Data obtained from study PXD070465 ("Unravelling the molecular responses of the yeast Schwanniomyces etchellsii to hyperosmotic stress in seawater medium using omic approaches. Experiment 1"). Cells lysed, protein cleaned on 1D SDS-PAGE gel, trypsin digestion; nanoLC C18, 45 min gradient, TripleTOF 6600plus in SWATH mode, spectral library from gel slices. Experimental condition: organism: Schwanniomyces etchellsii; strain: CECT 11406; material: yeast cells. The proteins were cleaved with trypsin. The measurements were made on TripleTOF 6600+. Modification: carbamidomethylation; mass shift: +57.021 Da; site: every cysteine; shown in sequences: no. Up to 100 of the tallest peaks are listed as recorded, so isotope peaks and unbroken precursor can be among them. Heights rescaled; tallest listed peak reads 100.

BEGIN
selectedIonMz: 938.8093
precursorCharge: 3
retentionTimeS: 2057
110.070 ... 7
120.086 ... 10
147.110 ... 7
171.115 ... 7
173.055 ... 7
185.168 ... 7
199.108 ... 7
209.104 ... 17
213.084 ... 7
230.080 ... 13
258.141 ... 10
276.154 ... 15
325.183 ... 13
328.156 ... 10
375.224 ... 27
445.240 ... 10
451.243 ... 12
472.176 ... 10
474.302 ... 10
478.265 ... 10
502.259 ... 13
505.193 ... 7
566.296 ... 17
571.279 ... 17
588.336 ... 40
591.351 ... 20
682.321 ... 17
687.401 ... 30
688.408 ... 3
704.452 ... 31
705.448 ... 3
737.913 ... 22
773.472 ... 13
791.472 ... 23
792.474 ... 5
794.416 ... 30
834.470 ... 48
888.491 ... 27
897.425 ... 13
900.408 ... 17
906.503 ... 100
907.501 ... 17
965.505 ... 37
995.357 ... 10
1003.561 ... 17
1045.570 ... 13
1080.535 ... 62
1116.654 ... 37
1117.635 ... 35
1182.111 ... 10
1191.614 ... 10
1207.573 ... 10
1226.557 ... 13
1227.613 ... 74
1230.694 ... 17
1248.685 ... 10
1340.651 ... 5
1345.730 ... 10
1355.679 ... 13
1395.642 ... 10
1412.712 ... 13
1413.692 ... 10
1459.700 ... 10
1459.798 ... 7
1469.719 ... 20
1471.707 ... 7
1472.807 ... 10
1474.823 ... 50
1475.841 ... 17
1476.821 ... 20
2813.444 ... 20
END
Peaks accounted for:
| m/z | ion |
|---|---|
| 906.503 | b8 |
| 1227.613 | y10 |
| 1080.535 | y9 |
| 834.470 | y7 |
| 588.336 | y5 |
| 965.505 | y8 |
| 1116.654 | b10 |
| 704.452 | b6 |
| 687.401 | y6 |
| 794.416 | b15^2 |
| 375.224 | y3 |
| 888.491 | b8-H2O |
| 791.472 | b7 |
| 591.351 | b5 |
| 1469.719 | y13 |
| 907.501 | b8 iso1 |
| 1003.561 | b9 |
| 1230.694 | b11 |
| 276.154 | y2 |
| 773.472 | b7-H2O |
| 897.425 | y16-H2O^2 |
| 1355.679 | y11 |
| 1412.712 | y12 |
| 258.141 | y2-H2O |
| 445.240 | b8-NH3^2 |
| 474.302 | y4 |
| 1345.730 | b12 |
| 1395.642 | y12-NH3 |
| 110.070 | H immonium |
| 147.110 | y1 |
| 173.055 | internal DG |
| 185.168 | a2 |
| 792.474 | b7 iso1 |
| 688.408 | y6 iso1 |
Possible sequences: {"LVQHLLSDPINDGGQFDMFVNVVEK": "very high, 99%"}
Formula: C126H196N32O39S | Mass error: +0.1 ppm | Bond coverage: 20 of 24 | Measured neutral mass: 2813.406 Da